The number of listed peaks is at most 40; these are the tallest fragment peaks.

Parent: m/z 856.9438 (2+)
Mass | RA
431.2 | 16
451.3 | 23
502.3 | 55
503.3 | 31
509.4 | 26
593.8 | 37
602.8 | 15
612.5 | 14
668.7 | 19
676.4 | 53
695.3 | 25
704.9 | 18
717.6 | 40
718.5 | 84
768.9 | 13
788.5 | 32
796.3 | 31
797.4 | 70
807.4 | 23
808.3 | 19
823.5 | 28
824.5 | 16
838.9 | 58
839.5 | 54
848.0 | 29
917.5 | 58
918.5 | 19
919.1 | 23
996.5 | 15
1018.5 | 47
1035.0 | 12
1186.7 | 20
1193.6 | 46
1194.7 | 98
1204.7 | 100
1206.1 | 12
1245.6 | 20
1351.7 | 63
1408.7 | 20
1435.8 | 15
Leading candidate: [TMTpro]-LDALAETWFGQGT
Reliability: 0.99
Formula: C72[13C]7H118N16[15N]2O24 | Error: -0.7 ppm | Explained intensity: 38% | Observed mass: 1711.873 Da
Labelled peaks:
- 509.4: y5
- 695.3: y6
- 717.6: b4
- 788.5: b5
- 796.3: y7
- 848.0: p-H2O++
- 917.5: b6
- 918.5: b6 13C
- 996.5: y9
- 1018.5: b7
- 1186.7: b8-H2O
- 1204.7: b8
- 1351.7: b9
- 1408.7: b10

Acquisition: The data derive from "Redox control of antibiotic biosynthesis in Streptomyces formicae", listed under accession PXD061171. The biological source of the sample is Streptomyces formicae. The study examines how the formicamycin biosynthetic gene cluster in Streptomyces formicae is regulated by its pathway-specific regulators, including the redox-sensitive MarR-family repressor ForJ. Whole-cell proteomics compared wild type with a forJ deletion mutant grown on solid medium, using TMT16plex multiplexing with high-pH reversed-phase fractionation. The sample: material: whole-cell biomass; medium: SFM agar; time: 5 days growth. Protease for the digest: trypsin. Spectra from Orbitrap Eclipse, fragmentation method CID. Fragment m/z values are accurate only to about 0.5.